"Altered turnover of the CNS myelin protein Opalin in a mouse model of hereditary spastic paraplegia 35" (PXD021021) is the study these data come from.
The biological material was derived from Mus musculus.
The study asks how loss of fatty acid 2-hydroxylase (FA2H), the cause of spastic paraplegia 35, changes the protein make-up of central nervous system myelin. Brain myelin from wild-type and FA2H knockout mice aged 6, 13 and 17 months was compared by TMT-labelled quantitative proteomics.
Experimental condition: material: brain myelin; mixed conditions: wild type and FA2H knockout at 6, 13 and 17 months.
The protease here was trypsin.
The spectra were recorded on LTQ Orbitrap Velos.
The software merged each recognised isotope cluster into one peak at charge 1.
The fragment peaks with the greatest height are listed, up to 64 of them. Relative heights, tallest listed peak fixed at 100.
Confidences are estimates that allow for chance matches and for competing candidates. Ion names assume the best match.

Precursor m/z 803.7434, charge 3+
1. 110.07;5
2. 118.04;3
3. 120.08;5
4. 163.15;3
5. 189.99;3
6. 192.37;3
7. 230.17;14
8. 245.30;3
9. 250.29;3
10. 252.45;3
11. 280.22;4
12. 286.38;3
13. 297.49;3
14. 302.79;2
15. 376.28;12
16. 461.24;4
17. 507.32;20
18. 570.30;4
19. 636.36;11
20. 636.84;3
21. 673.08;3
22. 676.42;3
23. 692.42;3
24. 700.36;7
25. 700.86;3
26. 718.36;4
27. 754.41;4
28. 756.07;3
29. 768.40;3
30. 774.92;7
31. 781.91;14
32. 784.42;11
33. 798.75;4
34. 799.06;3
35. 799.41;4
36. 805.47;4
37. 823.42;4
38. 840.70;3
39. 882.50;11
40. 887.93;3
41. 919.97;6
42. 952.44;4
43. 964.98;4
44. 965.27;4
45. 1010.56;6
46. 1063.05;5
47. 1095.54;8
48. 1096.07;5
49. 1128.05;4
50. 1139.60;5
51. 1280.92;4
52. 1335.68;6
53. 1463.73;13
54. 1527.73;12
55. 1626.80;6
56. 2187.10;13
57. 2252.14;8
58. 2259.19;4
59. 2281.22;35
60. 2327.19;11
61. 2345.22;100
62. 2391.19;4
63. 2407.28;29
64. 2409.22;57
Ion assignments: 376.28 (y1) | 507.32 (y2) | 636.36 (y3) | 882.50 (y5) | 1010.56 (y6) | 1139.60 (y7) | 570.30 (y7++) | 1527.73 (b8) | 1626.80 (b9) | 1335.68 (b7-CH4SO) | 1463.73 (b8-CH4SO) | 2409.22 (precursor) | 120.08 (imm. F) | 230.17 (tag ion)
Best hit: (tmt)-K(tmt)MEM(ox)EM(ox)EQVFEMK(tmt) (40%); or (tmt)-K(tmt)M(ox)EM(ox)EMEQVFEMK(tmt) (35%); or (tmt)-K(tmt)M(ox)EMEM(ox)EQVFEMK(tmt) (25%)
Same sequence; the site is what is uncertain.
Protein: Septin-7 (Septin7, O55131)
Organism: Mus musculus